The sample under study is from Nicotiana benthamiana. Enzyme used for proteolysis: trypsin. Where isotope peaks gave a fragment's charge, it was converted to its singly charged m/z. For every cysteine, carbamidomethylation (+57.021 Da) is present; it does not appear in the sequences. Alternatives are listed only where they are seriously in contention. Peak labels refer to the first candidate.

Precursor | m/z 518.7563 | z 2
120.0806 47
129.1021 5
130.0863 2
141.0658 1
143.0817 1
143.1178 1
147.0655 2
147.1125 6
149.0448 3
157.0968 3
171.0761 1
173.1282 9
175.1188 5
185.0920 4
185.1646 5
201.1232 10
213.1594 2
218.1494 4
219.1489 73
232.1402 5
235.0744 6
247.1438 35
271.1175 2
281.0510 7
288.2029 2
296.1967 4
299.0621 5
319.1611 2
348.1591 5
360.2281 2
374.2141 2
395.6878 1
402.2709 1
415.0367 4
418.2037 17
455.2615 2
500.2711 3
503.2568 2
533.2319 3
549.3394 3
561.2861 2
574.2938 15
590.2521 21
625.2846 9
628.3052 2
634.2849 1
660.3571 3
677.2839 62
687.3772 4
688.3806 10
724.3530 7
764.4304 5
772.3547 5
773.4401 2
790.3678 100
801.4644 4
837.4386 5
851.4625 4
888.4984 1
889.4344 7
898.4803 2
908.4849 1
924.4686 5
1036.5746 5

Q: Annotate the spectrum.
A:
120.0806,F immonium
173.1282,LS-CO internal
175.1188,y1
185.1646,VL-CO internal
201.1232,LS internal
213.1594,VL internal
219.1489,a2
232.1402,y2
247.1438,b2
360.2281,b3
395.6878,y8^2
418.2037,y4
533.2319,y5
590.2521,y6
677.2839,y7
772.3547,y8-H2O
790.3678,y8
889.4344,y9

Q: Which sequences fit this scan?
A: FVLSGDGEGR [very high]

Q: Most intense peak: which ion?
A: The ion y8 gives the peak at m/z 790.3678; it corresponds to the last 8 residues (LSGDGEGR), charge 1+.

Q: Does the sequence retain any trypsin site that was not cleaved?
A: It has none.

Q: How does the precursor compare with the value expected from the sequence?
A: The theoretical value, m/z 518.7565, yields a relative error of -0.5 ppm.